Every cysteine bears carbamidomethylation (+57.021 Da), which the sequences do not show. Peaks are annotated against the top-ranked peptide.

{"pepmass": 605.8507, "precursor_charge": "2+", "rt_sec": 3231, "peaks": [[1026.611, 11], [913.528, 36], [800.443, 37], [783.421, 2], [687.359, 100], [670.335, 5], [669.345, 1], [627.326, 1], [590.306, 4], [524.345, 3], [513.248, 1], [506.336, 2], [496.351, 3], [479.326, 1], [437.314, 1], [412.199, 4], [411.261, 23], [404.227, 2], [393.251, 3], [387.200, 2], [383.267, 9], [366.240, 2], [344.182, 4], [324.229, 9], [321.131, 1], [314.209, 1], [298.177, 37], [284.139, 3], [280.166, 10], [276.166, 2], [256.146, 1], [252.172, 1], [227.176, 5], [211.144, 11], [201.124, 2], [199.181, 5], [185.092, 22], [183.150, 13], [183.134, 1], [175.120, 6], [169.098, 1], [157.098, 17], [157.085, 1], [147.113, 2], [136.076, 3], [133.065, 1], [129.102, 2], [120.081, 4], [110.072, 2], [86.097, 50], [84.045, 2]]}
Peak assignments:
imm. Q-NH3: 84.045
imm. L/I: 86.097
a2: 157.098
y1: 175.120
int. PI-CO: 183.150
b2: 185.092
int. IL-CO: 199.181
int. PI: 211.144
int. IL: 227.176
int. PW-CO: 256.146
y2: 276.166
b3-H2O: 280.166
int. PW: 284.139
b3: 298.177
int. PIL: 324.229
y5++: 344.182
a4: 383.267
y3-NH3: 387.200
b4-H2O: 393.251
y3: 404.227
b4: 411.261
int. PWQ: 412.199
int. PILL: 437.314
a5: 496.351
b5-H2O: 506.336
int. PWQT: 513.248
b5: 524.345
y4: 590.306
y5-H2O: 669.345
y5-NH3: 670.335
y5: 687.359
y6-NH3: 783.421
y6: 800.443
y7: 913.528
y8: 1026.611
ID: SPILLPWQTR, probability 0.99
PTMs: none
Theoretical neutral mass: 1209.6870 Da
Error: -0.1 ppm
Explained intensity: 94%
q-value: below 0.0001
Taxon: Gibberella zeae
Precursor neutral mass: 1209.687 Da
Residues whose order the peaks leave open: S1-P2

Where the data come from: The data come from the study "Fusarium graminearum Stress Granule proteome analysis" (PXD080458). Derived from Fusarium graminearum. The digesting enzyme was trypsin. Instrument of acquisition: Q Exactive.